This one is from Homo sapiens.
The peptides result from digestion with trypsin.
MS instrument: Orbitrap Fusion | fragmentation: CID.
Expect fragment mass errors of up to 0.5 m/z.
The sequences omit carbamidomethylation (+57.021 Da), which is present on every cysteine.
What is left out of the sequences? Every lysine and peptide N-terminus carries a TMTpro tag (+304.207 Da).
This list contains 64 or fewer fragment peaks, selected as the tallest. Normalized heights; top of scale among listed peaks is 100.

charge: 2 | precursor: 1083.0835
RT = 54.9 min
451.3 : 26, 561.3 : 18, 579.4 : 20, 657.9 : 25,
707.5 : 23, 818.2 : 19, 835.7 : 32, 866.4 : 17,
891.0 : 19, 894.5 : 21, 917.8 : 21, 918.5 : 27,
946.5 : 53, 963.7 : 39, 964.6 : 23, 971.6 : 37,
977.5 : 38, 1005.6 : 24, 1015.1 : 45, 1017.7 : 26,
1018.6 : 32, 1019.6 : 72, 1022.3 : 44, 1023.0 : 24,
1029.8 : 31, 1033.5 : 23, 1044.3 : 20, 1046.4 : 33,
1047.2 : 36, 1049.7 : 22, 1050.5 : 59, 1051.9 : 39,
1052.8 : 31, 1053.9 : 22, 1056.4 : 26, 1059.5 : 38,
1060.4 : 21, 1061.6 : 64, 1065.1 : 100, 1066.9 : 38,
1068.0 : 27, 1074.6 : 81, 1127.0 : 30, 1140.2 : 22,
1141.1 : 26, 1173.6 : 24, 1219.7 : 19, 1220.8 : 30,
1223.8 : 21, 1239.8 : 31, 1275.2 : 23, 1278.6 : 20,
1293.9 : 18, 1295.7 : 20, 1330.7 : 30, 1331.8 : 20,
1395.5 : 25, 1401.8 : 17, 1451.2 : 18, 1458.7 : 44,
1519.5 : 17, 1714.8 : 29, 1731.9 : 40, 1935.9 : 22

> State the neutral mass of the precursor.
Using (m/z − 1.00728) × 2, the mass is 2164.152 Da.

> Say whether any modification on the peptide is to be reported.
The answer is no.

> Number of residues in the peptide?
Number of residues: 12.

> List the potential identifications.
EQQQQQQQQQQK
Certainty: very strong

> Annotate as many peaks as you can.
y1 451.3, y2 579.4, y3 707.5, y4 835.7, y5 963.7, y7 1219.7, y11 1731.9, y11++ 866.4, b5 946.5, b8 1330.7, b9 1458.7, b11 1714.8, y2-H2O 561.3, a5 918.5, y5 M+1 964.6, b8 M+1 1331.8

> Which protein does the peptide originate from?
ATP-binding cassette sub-family F member 1 (ABCF1, Q8NE71), residues 63 to 74 (other genes whose proteins hold it: 1).